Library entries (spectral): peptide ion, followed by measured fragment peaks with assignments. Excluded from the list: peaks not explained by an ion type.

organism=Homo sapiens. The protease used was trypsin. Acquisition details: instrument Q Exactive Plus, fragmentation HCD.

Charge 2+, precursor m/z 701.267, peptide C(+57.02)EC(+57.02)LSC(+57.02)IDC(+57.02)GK
peak 129.10 36 y1-H2O, peak 133.04 47 a1, peak 147.11 8 y1, peak 204.13 12 y2,
peak 262.08 45 a2, peak 272.07 11 b2-H2O, peak 290.08 46 b2, peak 364.16 33 y3,
peak 450.11 48 b3, peak 479.19 38 y4, peak 592.28 11 y5, peak 692.26 15 parent-H2O++,
peak 752.31 28 y6, peak 839.34 100 y7, peak 1112.44 57 y9
Reliability: 99%

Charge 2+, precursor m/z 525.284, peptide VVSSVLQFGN
peak 120.08 47 imm(F), peak 133.06 100 y1, peak 171.15 64 a2, peak 172.07 5 y2-H2O,
peak 173.06 37 y2-NH3, peak 185.17 3 int VL-CO, peak 187.11 3 int VS, peak 190.08 47 y2,
peak 199.14 34 b2, peak 205.10 13 int FG, peak 213.16 3 int VL, peak 242.15 22 int LQ,
peak 248.14 5 int QF-CO, peak 256.13 18 int VSS-H2O, peak 268.17 2 b3-H2O, peak 274.14 16 int VSS,
peak 276.13 7 int QF, peak 286.18 8 b3, peak 320.13 6 y3-NH3, peak 333.15 3 int QFG,
peak 337.15 36 y3, peak 341.22 6 int VLQ, peak 345.22 3 a4, peak 355.20 25 b4-H2O,
peak 373.21 12 b4, peak 387.22 9 int SSVL, peak 389.22 4 int LQF, peak 444.28 5 a5,
peak 447.20 10 y4-H2O, peak 448.19 5 y4-NH3, peak 454.27 19 b5-H2O, peak 465.21 10 y4,
peak 472.28 11 b5, peak 567.35 5 b6-H2O, peak 578.30 4 y5, peak 585.36 7 b6,
peak 695.41 4 b7-H2O, peak 713.42 4 b7, peak 842.47 3 b8-H2O
Reliability: 99%

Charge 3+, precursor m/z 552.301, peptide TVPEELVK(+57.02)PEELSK
peak 129.10 13 y1-H2O, peak 130.09 5 y1-NH3, peak 147.11 9 y1, peak 173.13 100 a2,
peak 201.12 27 b2, peak 234.14 9 y2, peak 351.69 5 y6++, peak 356.14 19 int PEE,
peak 469.23 19 int PEEL, peak 476.27 4 y4, peak 485.60 57 y12+++, peak 550.32 6 y9++,
peak 568.30 7 int PEELV, peak 605.84 5 y10-H2O++, peak 614.85 10 y10++, peak 670.86 5 y11-NH3++,
peak 679.37 8 y11++, peak 702.36 33 y6, peak 727.89 62 y12++, peak 753.42 7 int PEELVK(+57.02),
peak 887.49 12 y7, peak 986.56 10 y8, peak 1099.63 5 y9, peak 1228.69 5 y10
Reliability: 90%

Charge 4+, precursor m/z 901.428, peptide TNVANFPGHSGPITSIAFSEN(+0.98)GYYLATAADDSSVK
peak 120.08 13 imm(F), peak 136.08 100 imm(Y), peak 147.11 6 y1, peak 216.10 36 b2,
peak 249.16 7 int YL-CO, peak 277.16 5 int YL, peak 299.14 5 int YY-CO, peak 315.17 17 b3,
peak 327.13 4 int YY, peak 333.21 5 y3, peak 386.21 8 b4, peak 420.24 11 y4,
peak 499.18 4 int N(+0.98)GYY, peak 530.77 5 y11-NH3++, peak 535.27 11 y5, peak 630.29 9 b6-NH3,
peak 647.32 22 b6, peak 650.30 22 y6, peak 721.34 54 y7, peak 731.86 17 b15-H2O++,
peak 732.35 20 b15-NH3++, peak 740.86 9 b15++, peak 741.36 11 b15++ iso1, peak 788.40 25 b16-H2O++,
peak 792.37 33 y8, peak 824.41 11 b17-NH3++, peak 832.92 20 b17++, peak 833.42 26 b17++ iso1,
peak 893.42 71 y9, peak 906.46 8 b18++, peak 946.44 15 y10-H2O, peak 949.97 9 b19++,
peak 964.46 81 y10, peak 1059.53 12 y11-H2O, peak 1077.54 41 y11, peak 1100.52 12 b22++,
peak 1182.05 9 b23++, peak 1240.61 28 y12, peak 1292.63 8 b13, peak 1403.68 8 y13,
peak 1575.72 6 y15, peak 1664.85 9 b17
Reliability: 95%